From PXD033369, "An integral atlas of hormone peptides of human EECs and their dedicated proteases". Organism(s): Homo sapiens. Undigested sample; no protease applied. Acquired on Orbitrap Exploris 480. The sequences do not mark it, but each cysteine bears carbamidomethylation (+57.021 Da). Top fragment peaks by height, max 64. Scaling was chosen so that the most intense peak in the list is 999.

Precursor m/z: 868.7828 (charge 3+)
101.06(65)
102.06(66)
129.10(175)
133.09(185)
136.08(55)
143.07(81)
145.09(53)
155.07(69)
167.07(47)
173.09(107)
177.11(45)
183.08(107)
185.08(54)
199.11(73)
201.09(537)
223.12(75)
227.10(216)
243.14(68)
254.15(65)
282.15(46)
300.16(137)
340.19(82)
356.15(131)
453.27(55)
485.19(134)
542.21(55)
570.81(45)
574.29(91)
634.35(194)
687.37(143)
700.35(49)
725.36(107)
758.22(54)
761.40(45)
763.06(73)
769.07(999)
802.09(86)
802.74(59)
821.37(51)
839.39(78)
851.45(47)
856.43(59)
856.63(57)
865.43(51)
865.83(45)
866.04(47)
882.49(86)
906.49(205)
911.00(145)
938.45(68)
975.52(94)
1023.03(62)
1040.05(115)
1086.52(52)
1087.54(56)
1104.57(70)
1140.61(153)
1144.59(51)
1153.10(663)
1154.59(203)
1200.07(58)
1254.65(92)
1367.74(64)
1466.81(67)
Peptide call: EAVPEEEGPTVVLNPHPSLGYKEI
Certainty: 99%
Calculated mass: 2603.3119 Da
Error: +5.6 ppm
Intensity explained: 59%
Bonds covered: 12 of 23
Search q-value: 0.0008
Precursor neutral mass: 2603.327 Da
Residues whose order the peaks leave open: E1-A2, P9-V11, P15-H16, P17-I24
Peaks accounted for:
  906.49 y8
  1140.61 y10
  570.81 y10(2+)
  1254.65 y11
  1367.74 y12
  1466.81 y13
  882.49 y16(2+)
  911.00 y17(2+)
  975.52 y18(2+)
  1040.05 y19(2+)
  1104.57 y20(2+)
  1153.10 y21(2+)
  769.07 y21(3+)
  802.09 y22(3+)
  201.09 b2
  300.16 b3
  243.14 y2-H2O
  1144.59 y21-NH3(2+)
  183.08 b2-H2O
  282.15 b3-H2O
  102.06 a1
  173.09 a2
  356.15 int PEE
  485.19 int PEEE
  542.21 int PEEEG
  136.08 imm(Y)